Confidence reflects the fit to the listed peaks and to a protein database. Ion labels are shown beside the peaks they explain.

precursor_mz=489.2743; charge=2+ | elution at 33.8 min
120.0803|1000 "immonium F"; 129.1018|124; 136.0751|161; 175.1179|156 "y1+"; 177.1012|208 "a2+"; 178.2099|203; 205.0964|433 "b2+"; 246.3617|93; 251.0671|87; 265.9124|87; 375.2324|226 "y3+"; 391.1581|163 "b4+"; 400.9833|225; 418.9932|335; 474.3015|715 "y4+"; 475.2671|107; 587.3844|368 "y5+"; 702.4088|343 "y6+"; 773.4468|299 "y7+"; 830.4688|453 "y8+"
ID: FGADIVVTR
Confidence: 99%
Molecular formula: C44H72N12O13
Calculated mass: 976.5342 Da
Error: -0.1 ppm
Bond coverage: 7 of 8
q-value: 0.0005
From protein: UPF0336 protein MSMEI_1304 (MSMEI_1304, I7FFY1)
Location: 116-124

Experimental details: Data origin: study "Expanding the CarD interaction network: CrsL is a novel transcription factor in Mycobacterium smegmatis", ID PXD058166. Species sampled: Mycolicibacterium smegmatis. Conditions of this sample: material: cells; genotype: CarD-FLAG; treatment: anhydrotetracycline induction; dose: 1 ng/mL anhydrotetracycline; time: stationary phase (24 h); medium: Middlebrook 7H9 with 0.2% glycerol and 0.05% Tween 80; extract: anti-FLAG immunoprecipitation eluate. Protein cleavage by trypsin. Instrument: Orbitrap Fusion Lumos (fragmentation by HCD).